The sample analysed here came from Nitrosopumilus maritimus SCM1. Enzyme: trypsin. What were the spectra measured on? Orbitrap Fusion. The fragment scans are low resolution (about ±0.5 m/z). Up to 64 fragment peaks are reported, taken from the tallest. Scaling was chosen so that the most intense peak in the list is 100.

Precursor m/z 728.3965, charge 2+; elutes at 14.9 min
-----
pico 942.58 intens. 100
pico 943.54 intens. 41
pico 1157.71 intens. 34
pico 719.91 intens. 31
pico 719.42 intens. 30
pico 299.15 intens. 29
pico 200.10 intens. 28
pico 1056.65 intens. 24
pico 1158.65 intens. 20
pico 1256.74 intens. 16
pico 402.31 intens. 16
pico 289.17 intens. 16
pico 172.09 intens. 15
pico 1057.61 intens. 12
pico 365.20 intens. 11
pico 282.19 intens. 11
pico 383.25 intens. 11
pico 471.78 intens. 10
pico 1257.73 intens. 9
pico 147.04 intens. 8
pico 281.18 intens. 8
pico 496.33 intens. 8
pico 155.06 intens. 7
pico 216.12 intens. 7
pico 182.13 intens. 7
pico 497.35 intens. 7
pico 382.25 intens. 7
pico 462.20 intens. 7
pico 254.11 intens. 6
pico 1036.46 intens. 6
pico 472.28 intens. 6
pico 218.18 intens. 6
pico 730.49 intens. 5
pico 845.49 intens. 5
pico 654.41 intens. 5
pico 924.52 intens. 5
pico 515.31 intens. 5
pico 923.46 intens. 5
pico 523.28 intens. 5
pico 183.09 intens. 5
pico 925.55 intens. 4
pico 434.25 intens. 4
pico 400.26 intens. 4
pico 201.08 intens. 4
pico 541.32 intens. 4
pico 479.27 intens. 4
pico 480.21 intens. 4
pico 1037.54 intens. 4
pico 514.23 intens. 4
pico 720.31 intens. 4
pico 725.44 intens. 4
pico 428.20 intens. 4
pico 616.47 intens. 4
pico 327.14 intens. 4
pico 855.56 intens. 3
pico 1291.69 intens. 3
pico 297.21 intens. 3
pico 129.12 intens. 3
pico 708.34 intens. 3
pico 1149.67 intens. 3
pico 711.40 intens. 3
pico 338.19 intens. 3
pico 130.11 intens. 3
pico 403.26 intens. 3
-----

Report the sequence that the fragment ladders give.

Precursor: m/z 728.3965; charge: 2+; neutral mass: 1454.778 Da.

y ladder as read from the C-terminus, with water plus a proton (19.018) as the base:
y1 147.04: +128.02 = K/Q
y2 218.18: +71.14 = A
y3 289.17: +70.99 = A
y4 402.31: +113.14 = L/I
y5 515.31: +113.00 = L/I
y6 616.47: +101.16 = T
y7 730.49: +114.02 = N
y8 845.49: +115.00 = D
y9 942.58: +97.09 = P
y10 1056.65: +114.07 = N
y11 1157.71: +101.06 = T
y12 1256.74: +99.03 = V
Remainder from the last y ion to MH+: 199.05 = a gap that fits A + K/Q (order open)

b series, N-terminal residue first, counted from a proton (1.007):
b2 200.10: +199.09 = a gap that fits A + K/Q (order open)
b3 299.15: +99.05 = V
b4 400.26: +101.11 = T
b5 514.23: +113.97 = N

Result: <gap 199.09>VTNPDNTLLAA(K/Q), incomplete where a mass is shown. I and L are not distinguished.

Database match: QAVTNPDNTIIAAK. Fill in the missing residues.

The gap of 199.09 is QA, calculated 199.096.
The whole peptide comes to 1454.773 Da, against 1454.778 measured.

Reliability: 99%
Assigned peaks:
| m/z | ion |
|---|---|
| 129.12 | y(1)-H2O |
| 147.04 | y(1) |
| 172.09 | a(2) |
| 182.13 | b(2)-H2O |
| 200.10 | b(2) |
| 218.18 | y(2) |
| 281.18 | b(3)-H2O |
| 282.19 | b(3)-NH3 |
| 289.17 | y(3) |
| 299.15 | b(3) |
| 382.25 | b(4)-H2O |
| 383.25 | b(4)-NH3 |
| 400.26 | b(4) |
| 402.31 | y(4) |
| 403.26 | y(4) M+1 |
| 471.78 | y(9)(2+) |
| 496.33 | b(5)-H2O |
| 514.23 | b(5) |
| 515.31 | y(5) |
| 616.47 | y(6) |
| 708.34 | b(7)-H2O |
| 719.42 | prec-H2O(2+) |
| 730.49 | y(7) |
| 845.49 | y(8) |
| 923.46 | b(9)-H2O |
| 942.58 | y(9) |
| 943.54 | y(9) M+1 |
| 1036.46 | b(10)-H2O |
| 1056.65 | y(10) |
| 1057.61 | y(10) M+1 |
| 1149.67 | b(11)-H2O |
| 1157.71 | y(11) |
| 1158.65 | y(11) M+1 |
| 1256.74 | y(12) |
| 1257.73 | y(12) M+1 |
| 1291.69 | b(13)-H2O |